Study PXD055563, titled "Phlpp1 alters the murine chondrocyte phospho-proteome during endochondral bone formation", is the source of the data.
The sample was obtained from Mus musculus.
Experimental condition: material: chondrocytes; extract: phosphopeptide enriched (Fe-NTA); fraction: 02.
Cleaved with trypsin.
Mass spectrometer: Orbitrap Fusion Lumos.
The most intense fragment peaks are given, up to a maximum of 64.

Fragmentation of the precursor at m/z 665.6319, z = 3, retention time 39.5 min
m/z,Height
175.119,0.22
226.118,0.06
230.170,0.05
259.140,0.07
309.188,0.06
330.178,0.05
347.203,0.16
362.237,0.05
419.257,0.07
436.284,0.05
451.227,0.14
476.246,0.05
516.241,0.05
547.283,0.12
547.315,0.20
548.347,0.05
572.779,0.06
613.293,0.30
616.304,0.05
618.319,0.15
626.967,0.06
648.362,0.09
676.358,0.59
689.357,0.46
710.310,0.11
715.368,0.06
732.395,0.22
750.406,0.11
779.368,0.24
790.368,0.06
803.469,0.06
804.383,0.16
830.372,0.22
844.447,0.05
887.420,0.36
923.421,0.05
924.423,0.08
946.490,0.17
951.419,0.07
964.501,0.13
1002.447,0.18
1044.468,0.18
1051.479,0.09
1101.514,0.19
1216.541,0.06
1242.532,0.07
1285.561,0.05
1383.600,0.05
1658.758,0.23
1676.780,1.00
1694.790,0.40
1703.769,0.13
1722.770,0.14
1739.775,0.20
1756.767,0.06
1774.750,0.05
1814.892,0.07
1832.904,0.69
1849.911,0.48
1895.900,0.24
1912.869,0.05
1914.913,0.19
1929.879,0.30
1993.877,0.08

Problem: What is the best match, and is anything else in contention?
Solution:
* (+304.21)-SRS(+79.97)DVDM(+15.99)DAAAEATR 0.95

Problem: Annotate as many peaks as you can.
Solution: 175.119 (y1), 259.140 (y2-NH3), 309.188 (b3-H3PO4(2+)), 330.178 (y3-NH3), 347.203 (y3), 476.246 (y4), 547.283 (y5), 548.347 (b2), 618.319 (y6), 689.357 (y7), 732.395 (b4-H3PO4), 804.383 (y8), 830.372 (b4), 887.420 (y9-CH4SO), 946.490 (b6-H3PO4), 951.419 (y9), 1002.447 (y10-CH4SO), 1044.468 (b6), 1101.514 (y11-CH4SO), 1216.541 (y12-CH4SO), 1242.532 (b8-CH4SO), 1756.767 (b14-CH4SO)